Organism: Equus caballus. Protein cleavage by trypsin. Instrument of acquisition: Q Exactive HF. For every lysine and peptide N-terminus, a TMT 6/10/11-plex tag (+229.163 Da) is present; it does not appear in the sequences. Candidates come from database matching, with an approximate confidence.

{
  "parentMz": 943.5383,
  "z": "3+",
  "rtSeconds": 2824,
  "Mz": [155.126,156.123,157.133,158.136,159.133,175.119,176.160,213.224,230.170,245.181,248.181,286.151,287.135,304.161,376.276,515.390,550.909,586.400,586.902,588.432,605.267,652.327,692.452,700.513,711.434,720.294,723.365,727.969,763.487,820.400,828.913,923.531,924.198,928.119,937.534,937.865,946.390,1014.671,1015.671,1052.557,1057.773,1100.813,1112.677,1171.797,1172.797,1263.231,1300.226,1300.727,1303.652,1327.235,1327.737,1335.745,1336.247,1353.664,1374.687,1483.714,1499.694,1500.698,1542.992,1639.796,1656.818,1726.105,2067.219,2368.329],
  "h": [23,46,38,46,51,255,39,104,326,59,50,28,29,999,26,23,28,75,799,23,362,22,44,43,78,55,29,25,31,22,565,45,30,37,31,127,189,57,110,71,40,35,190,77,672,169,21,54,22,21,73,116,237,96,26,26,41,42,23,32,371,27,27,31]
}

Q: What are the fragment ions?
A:
y2 304.161
b4 2+ 586.902
b4 1172.797
y12 2+ 828.913
y12 1656.818
y4 605.267
intact tag 230.170
y1 175.119
b12 2+ 1112.677
y7 946.390
b14 2+ 1263.231
precursor-NH3 3+ 937.865
internal-PNAAK 711.434
y5 720.294
b6 2+ 692.452
b2 700.513
b3 1057.773
y12-NH3 1639.796
precursor-H2O 3+ 937.534
b8 2+ 763.487
y10 2+ 723.365
y2-NH3 287.135
y2-H2O 286.151
y9 1374.687
b7 2+ 727.969
y8 1303.652
y12-NH3 2+ 820.400
y8 2+ 652.327

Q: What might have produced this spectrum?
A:
1) KIKDPNAAKPEDWDER [99%]

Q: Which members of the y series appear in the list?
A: y1, y2, y4, y5, y7, y8, y9, y10 and y12.

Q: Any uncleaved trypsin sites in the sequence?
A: 2 skipped, after K1 and K3.

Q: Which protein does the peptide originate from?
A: Calreticulin (A0A9L0RBQ7), residues 207 to 222 (other genes whose proteins hold it: 1).

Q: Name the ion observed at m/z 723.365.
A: The signal at m/z 723.365 corresponds to y10 2+, namely the last 10 residues (AAKPEDWDER), charge 2+.